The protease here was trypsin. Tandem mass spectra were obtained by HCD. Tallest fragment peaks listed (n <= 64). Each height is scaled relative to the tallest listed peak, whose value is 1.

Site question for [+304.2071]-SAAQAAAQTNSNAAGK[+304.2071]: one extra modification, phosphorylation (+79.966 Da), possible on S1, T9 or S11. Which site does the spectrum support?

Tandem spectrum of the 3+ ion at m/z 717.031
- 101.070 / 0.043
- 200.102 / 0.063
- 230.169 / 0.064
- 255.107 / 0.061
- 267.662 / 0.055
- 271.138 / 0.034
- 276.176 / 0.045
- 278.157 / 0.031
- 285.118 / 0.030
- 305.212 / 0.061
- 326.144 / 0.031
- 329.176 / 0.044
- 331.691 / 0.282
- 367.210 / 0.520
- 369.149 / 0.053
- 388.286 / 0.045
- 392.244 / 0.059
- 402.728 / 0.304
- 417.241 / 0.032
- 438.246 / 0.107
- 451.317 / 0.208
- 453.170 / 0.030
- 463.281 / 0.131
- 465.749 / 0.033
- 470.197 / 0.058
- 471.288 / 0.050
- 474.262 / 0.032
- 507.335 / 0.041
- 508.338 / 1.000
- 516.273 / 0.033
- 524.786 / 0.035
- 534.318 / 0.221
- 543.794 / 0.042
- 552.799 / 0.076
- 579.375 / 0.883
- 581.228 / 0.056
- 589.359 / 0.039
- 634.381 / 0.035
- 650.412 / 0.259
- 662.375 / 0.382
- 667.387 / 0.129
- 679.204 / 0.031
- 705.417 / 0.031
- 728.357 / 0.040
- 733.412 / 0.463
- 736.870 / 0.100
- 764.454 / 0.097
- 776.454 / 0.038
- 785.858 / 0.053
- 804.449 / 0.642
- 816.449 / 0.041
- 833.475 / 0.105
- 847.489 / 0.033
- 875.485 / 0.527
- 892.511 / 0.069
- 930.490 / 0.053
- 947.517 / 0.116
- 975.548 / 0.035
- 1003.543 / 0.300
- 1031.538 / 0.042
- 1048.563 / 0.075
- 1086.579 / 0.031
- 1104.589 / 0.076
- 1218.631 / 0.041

Ion evidence (b9+ at 1104.589 and b10+ at 1218.631) fits S11, not T9. A fit to b5+ at 733.412, b6+ at 804.449 and b7+ at 875.485 is obtained with S11 and not with S1. The residue carrying it is S11: [+304.2071]-SAAQAAAQTNS[+79.9663]NAAGK[+304.2071].

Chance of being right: 99%
Fragment matches:
imm. Q 101.070
internal AQ 200.102
internal AAQ 271.138
whole tag 305.212
b1+ 392.244
y6-H3PO4++ 417.241
y1+ 451.317
b2+ 463.281
y7-H3PO4++ 474.262
y2+ 508.338
y8-H3PO4++ 524.786
b3+ 534.318
y3+ 579.375
a4+ 634.381
y4+ 650.412
b4+ 662.375
a5+ 705.417
b5+ 733.412
y5+ 764.454
a6+ 776.454
b6+ 804.449
y6-H3PO4+ 833.475
a7+ 847.489
b7+ 875.485
y7-H3PO4+ 947.517
a8+ 975.548
b8+ 1003.543
y8-H3PO4+ 1048.563
b9-H2O+ 1086.579
b9+ 1104.589
b10+ 1218.631